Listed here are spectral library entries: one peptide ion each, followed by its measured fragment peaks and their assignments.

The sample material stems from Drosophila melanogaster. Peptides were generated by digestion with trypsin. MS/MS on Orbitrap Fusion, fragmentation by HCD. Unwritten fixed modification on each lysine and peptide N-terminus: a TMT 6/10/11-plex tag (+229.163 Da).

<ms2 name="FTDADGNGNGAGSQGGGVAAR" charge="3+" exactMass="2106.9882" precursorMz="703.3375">
<peaks>
<peak mz="172.072" int="14.4" ion="int. GN"/>
<peak mz="175.119" int="24.7" ion="y1"/>
<peak mz="229.093" int="9.0" ion="int. GNG"/>
<peak mz="230.170" int="19.9" ion="whole tag"/>
<peak mz="246.156" int="10.6" ion="y2"/>
<peak mz="255.109" int="11.8"/>
<peak mz="281.088" int="7.4"/>
<peak mz="300.166" int="7.7" ion="y3-NH3"/>
<peak mz="317.193" int="20.0" ion="y3"/>
<peak mz="326.109" int="7.6"/>
<peak mz="349.190" int="6.8"/>
<peak mz="352.125" int="7.3"/>
<peak mz="377.238" int="19.6" ion="b1"/>
<peak mz="409.146" int="8.6"/>
<peak mz="473.283" int="10.7" ion="y5"/>
<peak mz="478.286" int="15.2" ion="b2"/>
<peak mz="495.230" int="6.8"/>
<peak mz="504.235" int="15.4"/>
<peak mz="530.304" int="23.6" ion="y6"/>
<peak mz="572.249" int="8.9"/>
<peak mz="580.762" int="9.4"/>
<peak mz="581.254" int="20.2"/>
<peak mz="587.326" int="97.2" ion="y7"/>
<peak mz="589.767" int="24.7"/>
<peak mz="593.313" int="89.3" ion="b3"/>
<peak mz="664.350" int="46.0" ion="b4"/>
<peak mz="698.357" int="22.6" ion="y8-NH3"/>
<peak mz="715.384" int="33.7" ion="y8"/>
<peak mz="779.377" int="78.4" ion="b5"/>
<peak mz="802.417" int="27.9" ion="y9"/>
<peak mz="836.398" int="36.5" ion="b6"/>
<peak mz="841.428" int="8.0" ion="y10-H2O"/>
<peak mz="853.426" int="10.9"/>
<peak mz="859.438" int="100.0" ion="y10"/>
<peak mz="922.447" int="6.8" ion="a7"/>
<peak mz="930.475" int="17.3" ion="y11"/>
<peak mz="950.442" int="24.7" ion="b7"/>
<peak mz="987.497" int="26.4" ion="y12"/>
<peak mz="1007.463" int="15.6" ion="b8"/>
<peak mz="1121.505" int="6.7" ion="b9"/>
</peaks>
</ms2>
Reliability: 99%

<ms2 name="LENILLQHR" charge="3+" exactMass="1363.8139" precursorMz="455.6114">
<peaks>
<peak mz="155.093" int="1.7"/>
<peak mz="158.092" int="3.0" ion="y1-NH3"/>
<peak mz="175.119" int="20.8" ion="y1"/>
<peak mz="199.180" int="2.1"/>
<peak mz="220.119" int="1.7"/>
<peak mz="221.103" int="2.7"/>
<peak mz="230.170" int="11.4" ion="whole tag"/>
<peak mz="248.114" int="2.6"/>
<peak mz="249.098" int="5.7"/>
<peak mz="252.145" int="5.5"/>
<peak mz="266.124" int="2.3" ion="int. QH"/>
<peak mz="277.141" int="2.0"/>
<peak mz="278.124" int="2.5"/>
<peak mz="295.151" int="10.9" ion="y2-NH3"/>
<peak mz="312.178" int="9.7" ion="y2"/>
<peak mz="315.259" int="6.3" ion="a1"/>
<peak mz="343.254" int="17.1" ion="b1"/>
<peak mz="376.275" int="1.6"/>
<peak mz="379.208" int="2.4" ion="int. LQH"/>
<peak mz="405.199" int="3.5"/>
<peak mz="406.183" int="4.0"/>
<peak mz="422.225" int="3.1" ion="y3-H2O"/>
<peak mz="423.210" int="5.1" ion="y3-NH3"/>
<peak mz="440.236" int="18.9" ion="y3"/>
<peak mz="444.265" int="1.6"/>
<peak mz="444.301" int="5.7" ion="a2"/>
<peak mz="472.296" int="41.4" ion="b2"/>
<peak mz="536.294" int="5.0" ion="y4-NH3"/>
<peak mz="541.318" int="2.5"/>
<peak mz="553.320" int="49.1" ion="y4"/>
<peak mz="558.344" int="18.2" ion="a3"/>
<peak mz="569.312" int="1.7" ion="b3-NH3"/>
<peak mz="585.336" int="1.8"/>
<peak mz="586.339" int="100.0" ion="b3"/>
<peak mz="649.377" int="2.7" ion="y5-NH3"/>
<peak mz="666.404" int="23.6" ion="y5"/>
<peak mz="671.429" int="19.7" ion="a4"/>
<peak mz="676.388" int="2.4"/>
<peak mz="699.423" int="24.2" ion="b4"/>
<peak mz="812.508" int="4.5" ion="b5"/>
</peaks>
</ms2>
Reliability: 99%

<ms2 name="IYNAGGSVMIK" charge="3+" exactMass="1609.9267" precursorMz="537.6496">
<peaks>
<peak mz="136.076" int="4.3" ion="immonium Y"/>
<peak mz="141.102" int="2.5"/>
<peak mz="155.118" int="3.5"/>
<peak mz="159.113" int="4.3"/>
<peak mz="172.115" int="3.2"/>
<peak mz="184.072" int="10.0"/>
<peak mz="203.121" int="4.9"/>
<peak mz="217.137" int="11.2"/>
<peak mz="230.170" int="28.5" ion="whole tag"/>
<peak mz="310.684" int="6.2"/>
<peak mz="315.259" int="9.7" ion="a1"/>
<peak mz="323.691" int="5.9"/>
<peak mz="343.254" int="24.8" ion="b1"/>
<peak mz="346.202" int="14.0"/>
<peak mz="374.713" int="9.5"/>
<peak mz="376.275" int="100.0" ion="y1"/>
<peak mz="429.220" int="3.0"/>
<peak mz="437.734" int="3.3"/>
<peak mz="473.271" int="4.0"/>
<peak mz="489.359" int="91.0" ion="y2"/>
<peak mz="506.247" int="3.1"/>
<peak mz="506.317" int="22.9" ion="b2"/>
<peak mz="592.365" int="4.8" ion="a3"/>
<peak mz="619.400" int="2.4"/>
<peak mz="620.361" int="63.1" ion="b3"/>
<peak mz="620.399" int="86.6" ion="y3"/>
<peak mz="663.403" int="7.3" ion="a4"/>
<peak mz="691.398" int="29.4" ion="b4"/>
<peak mz="719.469" int="9.0" ion="y4"/>
<peak mz="731.392" int="2.7" ion="b5-NH3"/>
<peak mz="748.419" int="19.2" ion="b5"/>
<peak mz="777.446" int="3.4" ion="a6"/>
<peak mz="805.441" int="33.4" ion="b6"/>
<peak mz="864.478" int="19.0" ion="a7"/>
<peak mz="874.462" int="51.5" ion="b7-H2O"/>
<peak mz="892.473" int="48.7" ion="b7"/>
<peak mz="918.615" int="2.8"/>
<peak mz="963.546" int="5.2" ion="a8"/>
<peak mz="973.530" int="4.1" ion="b8-H2O"/>
<peak mz="991.541" int="10.3" ion="b8"/>
</peaks>
</ms2>
Reliability: 99%